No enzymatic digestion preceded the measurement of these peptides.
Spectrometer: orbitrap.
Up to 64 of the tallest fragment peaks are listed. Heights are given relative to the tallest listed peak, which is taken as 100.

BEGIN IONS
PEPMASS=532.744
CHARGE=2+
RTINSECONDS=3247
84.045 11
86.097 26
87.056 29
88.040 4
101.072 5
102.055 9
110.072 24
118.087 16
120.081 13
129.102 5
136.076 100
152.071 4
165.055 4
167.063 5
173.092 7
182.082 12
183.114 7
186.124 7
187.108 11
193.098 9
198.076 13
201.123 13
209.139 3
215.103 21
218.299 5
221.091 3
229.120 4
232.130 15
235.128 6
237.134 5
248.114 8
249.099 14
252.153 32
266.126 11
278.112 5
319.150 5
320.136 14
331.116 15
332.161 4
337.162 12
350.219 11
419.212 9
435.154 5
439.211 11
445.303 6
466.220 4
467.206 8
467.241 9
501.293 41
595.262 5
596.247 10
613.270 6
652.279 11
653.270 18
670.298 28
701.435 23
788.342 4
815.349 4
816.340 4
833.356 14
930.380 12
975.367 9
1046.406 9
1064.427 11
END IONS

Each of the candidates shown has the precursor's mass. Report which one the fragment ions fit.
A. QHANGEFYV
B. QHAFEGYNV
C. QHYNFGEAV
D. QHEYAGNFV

Option B. How many b and y ions does each candidate match? 3 for A, 7 for B, 2 for C and 2 for D.

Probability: 99%
Ions assigned: 136.076 immonium Y; 87.056 immonium N; 670.298 b6; 110.072 immonium H; 215.103 y2-NH3; 653.270 b6-NH3; 118.087 y1; 232.130 y2; 833.356 b7; 320.136 b3-NH3; 249.099 b2-NH3; 120.081 immonium F; 930.380 b8-NH3; 337.162 b3; 84.045 immonium E-H2O; 266.126 b2; 652.279 b6-H2O; 596.247 b5-NH3; 102.055 immonium E; 193.098 GY-CO internal; 467.206 b4-NH3; 248.114 b2-H2O; 613.270 b5; 319.150 b3-H2O; 101.072 a1; 595.262 b5-H2O; 278.112 YN internal; 466.220 b4-H2O; 816.340 b7-NH3; 815.349 b7-H2O; 221.091 GY internal